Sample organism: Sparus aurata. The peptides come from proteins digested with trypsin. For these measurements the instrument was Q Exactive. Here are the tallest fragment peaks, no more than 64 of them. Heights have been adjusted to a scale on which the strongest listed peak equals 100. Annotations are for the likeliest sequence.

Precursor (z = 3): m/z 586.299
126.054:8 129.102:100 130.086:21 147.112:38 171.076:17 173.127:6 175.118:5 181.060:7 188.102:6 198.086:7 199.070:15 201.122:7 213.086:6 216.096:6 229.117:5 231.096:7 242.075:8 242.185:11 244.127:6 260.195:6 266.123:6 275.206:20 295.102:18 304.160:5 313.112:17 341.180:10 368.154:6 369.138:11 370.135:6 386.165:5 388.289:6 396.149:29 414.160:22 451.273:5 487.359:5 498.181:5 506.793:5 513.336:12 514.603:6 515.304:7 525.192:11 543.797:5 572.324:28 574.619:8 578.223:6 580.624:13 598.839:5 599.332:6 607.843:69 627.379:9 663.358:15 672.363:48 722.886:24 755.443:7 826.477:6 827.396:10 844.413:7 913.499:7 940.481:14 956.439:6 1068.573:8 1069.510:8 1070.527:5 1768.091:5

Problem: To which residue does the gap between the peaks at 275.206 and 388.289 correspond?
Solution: gap=113.083; residue=leucine or isoleucine (L/I); residue mass=113.084

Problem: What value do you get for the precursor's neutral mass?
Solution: Neutral mass: 1755.875 Da; formula: (m/z − 1.00728) × 3.

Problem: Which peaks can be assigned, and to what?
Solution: y1-H2O = 129.102; y1-NH3 = 130.086; y1 = 147.112; a2 = 171.076; b2-H2O = 181.060; NT-CO internal = 188.102; NT-H2O internal = 198.086; b2 = 199.070; EV-CO internal = 201.122; TE-H2O internal = 213.086; NT internal = 216.096; EV internal = 229.117; TE internal = 231.096; LK internal = 242.185; y2 = 275.206; b3-H2O = 295.102; b3 = 313.112; a4 = 386.165; y3 = 388.289; b4-H2O = 396.149; b4 = 414.160; y7 2+ = 451.273; y4 = 487.359; y8-NH3 2+ = 506.793; y8 2+ = 515.304; b5-H2O = 525.192; y9 2+ = 572.324; parent-NH3 3+ = 580.624; y10-H2O 2+ = 598.839; y10-NH3 2+ = 599.332; y10 2+ = 607.843; y11-H2O 2+ = 663.358; y11 2+ = 672.363; y12 2+ = 722.886

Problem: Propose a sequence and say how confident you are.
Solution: (-17.03)-QSNTEANQREEVLKK (prob. 0.99)

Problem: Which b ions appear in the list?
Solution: b2, b3 and b4.

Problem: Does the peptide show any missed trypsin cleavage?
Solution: 2, located after R9 and K14.

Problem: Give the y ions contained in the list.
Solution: y1, y2, y3, y4, y7, y8, y9, y10, y11 and y12.

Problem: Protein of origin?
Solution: Programmed cell death 6-interacting protein (pdcd6ip, A0A671U1Q6), residues 640 to 654.